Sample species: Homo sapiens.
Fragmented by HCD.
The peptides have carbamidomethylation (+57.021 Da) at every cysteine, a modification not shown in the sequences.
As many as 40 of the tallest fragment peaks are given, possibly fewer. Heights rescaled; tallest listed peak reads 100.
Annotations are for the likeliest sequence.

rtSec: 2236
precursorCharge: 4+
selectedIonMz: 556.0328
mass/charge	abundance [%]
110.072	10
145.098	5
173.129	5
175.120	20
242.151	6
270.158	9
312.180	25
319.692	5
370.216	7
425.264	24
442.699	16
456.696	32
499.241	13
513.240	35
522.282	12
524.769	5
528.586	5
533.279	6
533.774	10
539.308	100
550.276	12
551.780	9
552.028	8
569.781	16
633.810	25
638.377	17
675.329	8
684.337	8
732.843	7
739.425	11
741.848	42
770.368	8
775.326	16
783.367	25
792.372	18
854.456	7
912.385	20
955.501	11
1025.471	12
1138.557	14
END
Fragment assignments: imm H at 110.072; a2+ at 145.098; y1+ at 175.120; int. IQ at 242.151; y4++ at 270.158; y2+ at 312.180; y5++ at 319.692; y6++ at 370.216; y3+ at 425.264; b8++ at 456.696; b9++ at 513.240; y4-NH3+ at 522.282; b14+++ at 528.586; y9-H2O++ at 533.279; y9-NH3++ at 533.774; y4+ at 539.308; p-NH3++++ at 551.780; p-NH3++++ 13C at 552.028; b10++ at 569.781; b11++ at 633.810; y5+ at 638.377; b12-H2O++ at 675.329; b12++ at 684.337; b13-H2O++ at 732.843; y6+ at 739.425; b13++ at 741.848; b7+ at 775.326; b14-H2O++ at 783.367; b14++ at 792.372; y7+ at 854.456; b8+ at 912.385; y8+ at 955.501; b9+ at 1025.471; b10+ at 1138.557
Top candidate: ATEDRSDHLIQTDTVNLHR (secure)
Mods: none
Molecular formula: C91H149N31O34
Calculated mass: 2220.0883 Da
Precursor error: +6.2 ppm
Protein: Ras-related protein Rab-9A (RAB9A, P51151)
Protein's organism: Homo sapiens
Precursor neutral mass: 2220.102 Da
Order not shown by the fragments: A1-D7